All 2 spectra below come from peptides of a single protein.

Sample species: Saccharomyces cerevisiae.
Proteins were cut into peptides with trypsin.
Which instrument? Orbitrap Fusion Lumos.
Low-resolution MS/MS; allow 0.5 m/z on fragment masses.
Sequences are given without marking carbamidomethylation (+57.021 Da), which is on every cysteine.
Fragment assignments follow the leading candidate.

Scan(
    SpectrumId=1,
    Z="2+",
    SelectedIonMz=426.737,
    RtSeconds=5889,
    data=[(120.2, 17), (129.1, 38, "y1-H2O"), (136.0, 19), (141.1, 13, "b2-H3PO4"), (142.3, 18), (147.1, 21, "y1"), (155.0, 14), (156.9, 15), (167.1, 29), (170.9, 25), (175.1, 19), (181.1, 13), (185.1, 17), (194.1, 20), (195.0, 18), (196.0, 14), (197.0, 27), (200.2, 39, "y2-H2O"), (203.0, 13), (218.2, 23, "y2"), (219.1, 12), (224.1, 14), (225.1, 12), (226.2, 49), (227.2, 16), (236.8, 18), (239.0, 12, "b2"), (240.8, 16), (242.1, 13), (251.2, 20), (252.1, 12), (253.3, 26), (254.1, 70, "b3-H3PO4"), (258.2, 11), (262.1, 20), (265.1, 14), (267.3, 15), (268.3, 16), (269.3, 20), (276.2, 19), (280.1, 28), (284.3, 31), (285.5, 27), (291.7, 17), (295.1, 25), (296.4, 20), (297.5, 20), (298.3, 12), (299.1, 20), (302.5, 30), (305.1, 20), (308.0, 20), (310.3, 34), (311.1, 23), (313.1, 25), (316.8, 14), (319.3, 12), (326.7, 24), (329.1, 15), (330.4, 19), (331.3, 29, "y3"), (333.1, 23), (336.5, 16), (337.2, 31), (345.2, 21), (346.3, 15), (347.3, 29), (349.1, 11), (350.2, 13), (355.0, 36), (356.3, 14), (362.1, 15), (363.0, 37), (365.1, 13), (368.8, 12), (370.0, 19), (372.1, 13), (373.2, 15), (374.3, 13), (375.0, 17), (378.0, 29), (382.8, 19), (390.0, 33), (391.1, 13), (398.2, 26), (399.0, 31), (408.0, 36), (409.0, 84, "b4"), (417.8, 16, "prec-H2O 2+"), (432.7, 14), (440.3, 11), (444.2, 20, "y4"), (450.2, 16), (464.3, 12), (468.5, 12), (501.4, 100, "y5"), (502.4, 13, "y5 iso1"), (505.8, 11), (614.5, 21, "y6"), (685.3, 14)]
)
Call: S(ph)AIGLLAK [secure]

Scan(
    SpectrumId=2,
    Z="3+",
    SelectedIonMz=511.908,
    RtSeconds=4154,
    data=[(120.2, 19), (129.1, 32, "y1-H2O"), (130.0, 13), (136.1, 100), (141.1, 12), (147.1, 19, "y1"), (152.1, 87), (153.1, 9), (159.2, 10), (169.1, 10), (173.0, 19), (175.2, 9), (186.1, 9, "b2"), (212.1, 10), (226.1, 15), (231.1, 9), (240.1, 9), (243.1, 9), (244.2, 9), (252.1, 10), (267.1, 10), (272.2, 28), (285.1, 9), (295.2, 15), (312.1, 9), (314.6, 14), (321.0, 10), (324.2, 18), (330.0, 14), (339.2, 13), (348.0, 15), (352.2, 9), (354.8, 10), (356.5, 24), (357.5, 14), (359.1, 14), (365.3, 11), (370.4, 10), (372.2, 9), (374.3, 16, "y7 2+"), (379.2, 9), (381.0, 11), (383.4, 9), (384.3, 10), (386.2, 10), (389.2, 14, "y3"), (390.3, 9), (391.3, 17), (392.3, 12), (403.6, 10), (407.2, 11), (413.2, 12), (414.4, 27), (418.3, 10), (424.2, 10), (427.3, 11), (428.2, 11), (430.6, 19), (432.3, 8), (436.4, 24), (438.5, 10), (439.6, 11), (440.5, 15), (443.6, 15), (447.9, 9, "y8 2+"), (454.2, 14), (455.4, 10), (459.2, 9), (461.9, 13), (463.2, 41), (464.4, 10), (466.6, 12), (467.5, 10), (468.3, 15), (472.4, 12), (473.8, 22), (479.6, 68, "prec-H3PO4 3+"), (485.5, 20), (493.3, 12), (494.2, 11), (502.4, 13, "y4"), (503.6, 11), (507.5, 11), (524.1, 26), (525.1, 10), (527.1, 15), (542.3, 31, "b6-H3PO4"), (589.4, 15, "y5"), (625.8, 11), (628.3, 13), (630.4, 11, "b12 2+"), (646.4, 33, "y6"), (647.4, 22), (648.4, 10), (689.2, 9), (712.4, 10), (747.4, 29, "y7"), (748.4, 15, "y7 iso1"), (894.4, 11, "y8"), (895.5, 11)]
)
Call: ANS(ph)ESAFTGSLNKK [probable] / ANSES(ph)AFTGSLNKK [outside chance]
The peaks do not settle the modification site.

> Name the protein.
Guanine nucleotide exchange factor LTE1 (LTE1, P07866).

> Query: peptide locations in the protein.
SAIGLLAK (372-379), ANSESAFTGSLNKK (1026-1039).

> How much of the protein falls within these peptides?
22 of its 1435 residues (2%).